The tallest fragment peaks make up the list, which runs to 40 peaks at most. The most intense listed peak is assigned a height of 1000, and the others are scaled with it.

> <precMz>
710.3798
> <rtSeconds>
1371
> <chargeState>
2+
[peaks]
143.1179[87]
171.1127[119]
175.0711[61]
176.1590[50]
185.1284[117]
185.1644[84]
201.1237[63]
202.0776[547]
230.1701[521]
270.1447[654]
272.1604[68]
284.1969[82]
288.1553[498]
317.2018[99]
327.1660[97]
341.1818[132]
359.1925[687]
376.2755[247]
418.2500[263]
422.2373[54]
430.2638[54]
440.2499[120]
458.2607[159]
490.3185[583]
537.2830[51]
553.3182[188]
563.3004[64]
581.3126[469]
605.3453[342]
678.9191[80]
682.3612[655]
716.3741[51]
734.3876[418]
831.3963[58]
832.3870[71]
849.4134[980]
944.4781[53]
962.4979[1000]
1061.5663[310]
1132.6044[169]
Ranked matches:
#1 SSIAVIDEDNK[+229.1629] - 0.99
Modified residues: a TMT 6/10/11-plex tag on K11
Monoisotopic mass: 1418.7456 Da
Error: -0.4 ppm
Intensity explained: 74%
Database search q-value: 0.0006
Neutral mass: 1418.745 Da
Order taken from the database: none
Annotation: 143.1179 = internal AV-CO, 171.1127 = internal AV, 175.0711 = b(2), 185.1284 = internal IA, 201.1237 = internal SI, 230.1701 = cleaved tag, 270.1447 = b(3)-H2O, 272.1604 = internal SIA, 284.1969 = internal IAV, 288.1553 = b(3), 341.1818 = b(4)-H2O, 359.1925 = b(4), 376.2755 = y(1), 430.2638 = a(5), 440.2499 = b(5)-H2O, 458.2607 = b(5), 490.3185 = y(2), 605.3453 = y(3), 716.3741 = y(4)-H2O, 734.3876 = y(4), 831.3963 = y(5)-H2O, 832.3870 = y(5)-NH3, 849.4134 = y(5), 962.4979 = y(6), 1061.5663 = y(7), 1132.6044 = y(8)

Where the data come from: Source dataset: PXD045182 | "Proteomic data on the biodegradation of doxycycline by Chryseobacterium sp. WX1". Organism(s): Chryseobacterium sp. P567. Experimental condition: strain: WX1; material: cells; time: 24 h; medium: doxycycline degradation medium. Protein cleavage by trypsin. MS2 spectra: HCD, acquired on Orbitrap Exploris 480.